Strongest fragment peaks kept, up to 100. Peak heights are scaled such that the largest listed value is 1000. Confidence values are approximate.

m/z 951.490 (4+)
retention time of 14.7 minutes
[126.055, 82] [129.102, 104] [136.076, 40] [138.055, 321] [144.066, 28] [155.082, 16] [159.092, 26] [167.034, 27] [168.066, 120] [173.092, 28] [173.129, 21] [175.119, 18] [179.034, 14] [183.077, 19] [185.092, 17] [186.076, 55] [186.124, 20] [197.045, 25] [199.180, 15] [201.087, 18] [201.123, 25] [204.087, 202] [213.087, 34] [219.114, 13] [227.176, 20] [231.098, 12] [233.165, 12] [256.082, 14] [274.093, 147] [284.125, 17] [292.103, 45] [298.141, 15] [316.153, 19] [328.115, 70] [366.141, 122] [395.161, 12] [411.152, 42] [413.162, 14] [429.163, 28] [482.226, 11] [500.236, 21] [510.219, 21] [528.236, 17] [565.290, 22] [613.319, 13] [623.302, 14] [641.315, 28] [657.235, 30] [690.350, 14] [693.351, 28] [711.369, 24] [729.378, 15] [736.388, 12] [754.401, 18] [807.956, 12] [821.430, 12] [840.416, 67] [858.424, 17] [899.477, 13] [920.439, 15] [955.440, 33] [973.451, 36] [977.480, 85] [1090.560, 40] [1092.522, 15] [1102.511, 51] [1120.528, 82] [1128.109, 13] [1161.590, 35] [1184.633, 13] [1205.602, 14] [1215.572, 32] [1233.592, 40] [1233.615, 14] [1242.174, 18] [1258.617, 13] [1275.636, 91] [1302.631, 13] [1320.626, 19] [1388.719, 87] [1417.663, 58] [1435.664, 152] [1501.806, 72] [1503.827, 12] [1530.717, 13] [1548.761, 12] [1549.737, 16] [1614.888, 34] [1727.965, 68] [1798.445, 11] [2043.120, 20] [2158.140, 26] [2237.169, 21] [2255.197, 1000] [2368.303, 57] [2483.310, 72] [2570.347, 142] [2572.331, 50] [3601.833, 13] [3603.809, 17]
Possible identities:
1. EATEGKIEDFLSDLPDDTVLLLLNAIHFQGFWR, 99%
Modified residues: none; Molecular formula: C175H264N42O53; Explained intensity: 64%; Bond coverage: 23 of 32; Residues the ladder does not order: E1-A2, T3-I7, D17-V19, G30-W32
Ions assigned: [(159.092, "W immonium"), (173.092, "a2"), (173.129, "LS-CO internal"), (175.119, "y1"), (183.077, "b2-H2O"), (185.092, "PD-CO internal"), (186.124, "GK internal"), (199.180, "LL-CO internal"), (201.087, "b2"), (201.123, "LS internal"), (213.087, "PD internal"), (227.176, "LL internal"), (231.098, "TE internal"), (284.125, "b3-H2O"), (298.141, "LSD-H2O internal"), (316.153, "LSD internal"), (328.115, "PDD internal"), (413.162, "b4-H2O"), (429.163, "PDDT internal"), (565.290, "y4"), (641.315, "PDDTVL internal"), (693.351, "y5"), (711.369, "b7-H2O"), (729.378, "b7"), (807.956, "y13++"), (840.416, "y6"), (858.424, "b8"), (955.440, "b9-H2O"), (973.451, "b9"), (977.480, "y7"), (1090.560, "y8"), (1092.522, "a10"), (1102.511, "b10-H2O"), (1120.528, "b10"), (1128.109, "y19++"), (1161.590, "y9"), (1184.633, "y20++"), (1205.602, "a11"), (1215.572, "b11-H2O"), (1233.592, "b11"), (1242.174, "y21++"), (1258.617, "y10-NH3"), (1275.636, "y10"), (1302.631, "b12-H2O"), (1320.626, "b12"), (1388.719, "y11"), (1417.663, "b13-H2O"), (1435.664, "b13"), (1501.806, "y12"), (1530.717, "b14-H2O"), (1548.761, "b14"), (1614.888, "y13"), (1727.965, "y14"), (2043.120, "y17"), (2158.140, "y18"), (2237.169, "y19-H2O"), (2255.197, "y19"), (2368.303, "y20"), (2483.310, "y21"), (2570.347, "y22")]

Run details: The proteins were cleaved with trypsin. Recorded on Q Exactive.